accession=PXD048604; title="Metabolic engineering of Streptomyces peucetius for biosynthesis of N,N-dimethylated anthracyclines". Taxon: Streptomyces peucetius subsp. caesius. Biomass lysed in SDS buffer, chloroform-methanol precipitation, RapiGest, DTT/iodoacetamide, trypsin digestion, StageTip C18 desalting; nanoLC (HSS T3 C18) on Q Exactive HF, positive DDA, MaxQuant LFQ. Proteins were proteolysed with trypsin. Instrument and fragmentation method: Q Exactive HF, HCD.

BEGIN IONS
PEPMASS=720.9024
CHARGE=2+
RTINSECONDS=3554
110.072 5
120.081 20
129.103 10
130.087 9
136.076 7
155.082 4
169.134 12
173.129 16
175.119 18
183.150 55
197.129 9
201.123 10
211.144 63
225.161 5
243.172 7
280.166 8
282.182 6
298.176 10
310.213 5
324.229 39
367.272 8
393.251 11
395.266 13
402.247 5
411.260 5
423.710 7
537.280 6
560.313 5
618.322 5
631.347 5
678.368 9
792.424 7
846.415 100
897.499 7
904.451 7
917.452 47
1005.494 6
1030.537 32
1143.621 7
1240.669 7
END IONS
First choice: SLPLLAPMSEVAGR - 0.99
Mods: none; Theoretical neutral mass: 1439.7806 Da; Precursor error: +6.7 ppm; Intensity explained: 75%; Bonds covered: 8 of 13; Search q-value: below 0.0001; Precursor neutral mass: 1439.790 Da; Order not shown by the fragments: S1-L2, P7-M8, S9-E10, V11-G13
Peaks accounted for:
| m/z | ion |
|---|---|
| 175.119 | y1 +R |
| 402.247 | y4 +VAG |
| 618.322 | y6 +SE |
| 846.415 | y8 +PM |
| 423.710 | y8++ |
| 917.452 | y9 +A |
| 1030.537 | y10 +L |
| 1143.621 | y11 +L |
| 1240.669 | y12 +P |
| 201.123 | b2 +SL |
| 298.176 | b3 +P |
| 411.260 | b4 +L |
| 280.166 | b3-H2O |
| 393.251 | b4-H2O |
| 173.129 | a2 |
| 183.150 | internal LP-CO |
| 211.144 | internal LP |
| 282.182 | internal LAP |
| 324.229 | internal LPL |
| 395.266 | internal PLLA |